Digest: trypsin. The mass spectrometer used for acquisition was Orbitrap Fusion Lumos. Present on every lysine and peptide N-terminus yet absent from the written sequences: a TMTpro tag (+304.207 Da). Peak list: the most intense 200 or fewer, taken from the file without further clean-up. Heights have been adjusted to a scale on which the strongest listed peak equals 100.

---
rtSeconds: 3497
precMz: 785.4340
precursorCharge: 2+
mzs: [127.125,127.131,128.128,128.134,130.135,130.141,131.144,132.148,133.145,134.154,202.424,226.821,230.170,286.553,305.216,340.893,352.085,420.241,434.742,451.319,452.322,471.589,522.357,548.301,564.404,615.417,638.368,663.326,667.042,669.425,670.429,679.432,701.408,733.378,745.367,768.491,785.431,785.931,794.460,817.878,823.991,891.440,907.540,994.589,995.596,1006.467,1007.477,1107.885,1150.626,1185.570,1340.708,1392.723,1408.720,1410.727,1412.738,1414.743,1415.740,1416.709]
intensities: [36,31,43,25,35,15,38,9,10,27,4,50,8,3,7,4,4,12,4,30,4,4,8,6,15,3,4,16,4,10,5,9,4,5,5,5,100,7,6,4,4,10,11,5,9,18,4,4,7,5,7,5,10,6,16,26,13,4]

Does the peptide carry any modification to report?
No, there is none to report.

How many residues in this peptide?
Peptide length = 9 residues.

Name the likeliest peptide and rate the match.
DGADIDDLK (high, 99%)

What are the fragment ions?
127.125 [reporter], 127.131 [reporter], 128.128 [reporter], 128.134 [reporter], 130.135 [reporter], 130.141 [reporter], 131.144 [reporter], 132.148 [reporter], 133.145 [reporter], 134.154 [reporter], 305.216 [intact tag], 420.241 [b1], 451.319 [y1], 452.322 [y1 13C], 548.301 [b3], 564.404 [y2], 663.326 [b4], 679.432 [y3], 785.431 [parent^2], 785.931 [parent^2 13C], 794.460 [y4], 891.440 [b6], 907.540 [y5], 1006.467 [b7], 1007.477 [b7 13C], 1150.626 [y8]

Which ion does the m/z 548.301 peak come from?
The ion observed at m/z 548.301 is b3. It represents the first 3 residues (DGA), charge 1+.

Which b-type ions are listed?
b1, b3, b4, b6 and b7.

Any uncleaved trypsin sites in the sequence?
None present.

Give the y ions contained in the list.
y1, y2, y3, y4, y5 and y8.